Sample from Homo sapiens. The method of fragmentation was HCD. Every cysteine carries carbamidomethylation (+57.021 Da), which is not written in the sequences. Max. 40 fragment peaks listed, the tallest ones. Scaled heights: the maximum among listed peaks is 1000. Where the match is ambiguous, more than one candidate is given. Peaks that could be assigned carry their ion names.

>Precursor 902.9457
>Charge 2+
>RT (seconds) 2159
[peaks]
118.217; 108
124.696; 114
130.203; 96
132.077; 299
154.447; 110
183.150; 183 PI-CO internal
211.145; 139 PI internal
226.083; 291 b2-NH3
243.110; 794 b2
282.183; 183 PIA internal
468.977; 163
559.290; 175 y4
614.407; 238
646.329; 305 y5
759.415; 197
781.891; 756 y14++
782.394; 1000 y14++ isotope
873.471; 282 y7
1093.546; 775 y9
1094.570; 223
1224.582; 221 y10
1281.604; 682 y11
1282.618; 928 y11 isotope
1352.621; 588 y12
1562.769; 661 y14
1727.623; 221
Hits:
1) NQPIAGMGYQVSQQQR, 99%
Modified residues: none; Chemical formula: C75H121N25O25S; Explained intensity: 82%; Protein: Mastermind-like protein 2 (MAML2, Q8IZL2); Observed mass: 1803.877 Da; Residues the ladder does not order: N1-Q2, P3-I4, G8-Y9, Q10-V11, Q13-R16